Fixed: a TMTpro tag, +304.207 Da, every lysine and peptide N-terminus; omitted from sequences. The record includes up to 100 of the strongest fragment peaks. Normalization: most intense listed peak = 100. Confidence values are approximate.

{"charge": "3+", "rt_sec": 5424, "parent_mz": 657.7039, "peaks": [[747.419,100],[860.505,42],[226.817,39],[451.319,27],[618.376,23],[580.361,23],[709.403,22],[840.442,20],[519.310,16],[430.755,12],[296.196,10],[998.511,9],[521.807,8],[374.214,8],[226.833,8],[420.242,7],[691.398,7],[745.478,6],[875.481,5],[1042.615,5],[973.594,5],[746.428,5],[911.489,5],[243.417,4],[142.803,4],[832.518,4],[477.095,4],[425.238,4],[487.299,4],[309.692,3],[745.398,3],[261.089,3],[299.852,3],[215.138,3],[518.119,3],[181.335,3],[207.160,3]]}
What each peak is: b4 at 747.419, b5 at 860.505, y1 at 451.319, b3 at 618.376, y2 at 580.361, y3 at 709.403, y4 at 840.442, b2 at 519.310, y6 at 998.511, b1 at 420.242, y3-H2O at 691.398, b7-H2O at 1042.615, b6 at 973.594, y5 at 911.489, internal ME at 261.089
Best match: DVVELISAMEEK, 99%
Formula: C74[13C]14H149N15[15N]4O28S | Theoretical neutral mass: 1970.0891 Da | Error: +0.4 ppm | Neutral mass: 1970.090 Da | Peptide ends: one end was not made by the enzyme

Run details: The digestion used trypsin. Spectra were acquired on Orbitrap Fusion Lumos.